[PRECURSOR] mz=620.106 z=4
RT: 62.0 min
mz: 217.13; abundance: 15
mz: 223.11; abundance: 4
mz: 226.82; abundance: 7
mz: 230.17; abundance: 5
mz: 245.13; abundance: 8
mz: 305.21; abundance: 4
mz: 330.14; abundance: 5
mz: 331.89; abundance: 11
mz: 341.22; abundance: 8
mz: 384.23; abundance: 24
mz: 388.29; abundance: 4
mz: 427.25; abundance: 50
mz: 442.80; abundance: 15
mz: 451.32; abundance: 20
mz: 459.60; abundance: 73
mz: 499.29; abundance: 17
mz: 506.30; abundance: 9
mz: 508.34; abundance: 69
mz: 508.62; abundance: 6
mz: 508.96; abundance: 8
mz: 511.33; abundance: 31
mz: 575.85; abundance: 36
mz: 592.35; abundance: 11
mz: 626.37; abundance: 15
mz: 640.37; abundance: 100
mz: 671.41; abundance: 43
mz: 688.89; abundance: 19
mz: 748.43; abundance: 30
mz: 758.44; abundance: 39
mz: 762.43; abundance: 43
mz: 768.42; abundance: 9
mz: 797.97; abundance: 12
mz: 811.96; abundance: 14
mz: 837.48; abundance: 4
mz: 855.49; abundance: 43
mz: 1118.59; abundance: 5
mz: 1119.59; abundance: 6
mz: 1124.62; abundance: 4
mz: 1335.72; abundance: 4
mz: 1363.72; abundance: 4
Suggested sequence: (+304.21)-K(+304.21)FHEEPFVPSYGK(+304.21), 0.99
Mods: a TMTpro tag on the N-terminus, a TMTpro tag on K1 and a TMTpro tag on K13; Elemental formula: C99[13C]21H180N20[15N]6O29; Theoretical neutral mass: 2476.3936 Da; Cleavages seen: 11 of 12; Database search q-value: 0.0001; Organism: Bdellovibrio bacteriovorus; Measured neutral mass: 2476.395 Da; Stretches of unproven order: K1-F2
Assigned peaks: {"451.32": "y1", "508.34": "y2", "671.41": "y3", "758.44": "y4", "855.49": "y5", "442.80": "b2^2", "511.33": "b3^2", "341.22": "b3^3", "575.85": "b4^2", "384.23": "b4^3", "640.37": "b5^2", "427.25": "b5^3", "688.89": "b6^2", "459.60": "b6^3", "762.43": "b7^2", "508.62": "b7^3", "811.96": "b8^2", "837.48": "y5-H2O", "217.13": "int. PF-CO", "245.13": "int. PF", "305.21": "whole tag", "508.96": "b7^3 iso1"}

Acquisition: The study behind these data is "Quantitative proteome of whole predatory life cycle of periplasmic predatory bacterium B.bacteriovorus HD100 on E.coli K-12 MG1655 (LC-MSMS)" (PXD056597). Biological source: Bdellovibrio bacteriovorus HD100. Proteolytic enzyme: trypsin. These spectra were measured on Orbitrap Fusion Lumos.